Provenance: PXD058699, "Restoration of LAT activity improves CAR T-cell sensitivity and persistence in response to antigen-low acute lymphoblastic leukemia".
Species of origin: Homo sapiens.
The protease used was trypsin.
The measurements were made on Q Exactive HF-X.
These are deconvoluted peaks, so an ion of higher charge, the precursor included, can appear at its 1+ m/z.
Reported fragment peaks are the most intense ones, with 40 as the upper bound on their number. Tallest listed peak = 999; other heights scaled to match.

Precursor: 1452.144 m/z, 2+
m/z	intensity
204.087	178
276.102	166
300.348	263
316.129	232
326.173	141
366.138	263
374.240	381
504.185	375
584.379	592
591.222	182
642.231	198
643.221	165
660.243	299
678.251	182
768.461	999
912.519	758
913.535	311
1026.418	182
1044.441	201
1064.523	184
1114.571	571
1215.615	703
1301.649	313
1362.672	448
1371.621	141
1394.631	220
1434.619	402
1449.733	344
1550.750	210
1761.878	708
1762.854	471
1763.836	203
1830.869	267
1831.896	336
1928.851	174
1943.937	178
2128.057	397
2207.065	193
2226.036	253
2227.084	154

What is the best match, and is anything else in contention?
{"M[Oxidation]QNNSSPSIS[Phospho]PNTSFTSDGSPSPLGGIK": 0.90, "M[Oxidation]QNNSSPS[Phospho]ISPNTSFTSDGSPSPLGGIK": 0.10}
The fragments leave the site open.

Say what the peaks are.
768.461,y8
912.519,y10
1761.878,y18
1215.615,y13
584.379,y6
1114.571,y12
1362.672,y14
2128.057,y22-H3PO4
374.240,y4
504.185,b4
1449.733,y15
660.243,b6-H2O
1830.869,y19-H3PO4
2226.036,y22
1550.750,y16
1044.441,b10-H3PO4
1064.523,y22-H3PO4^2+
678.251,b6
591.222,b5
1943.937,y20-H3PO4
1928.851,y19
276.102,b2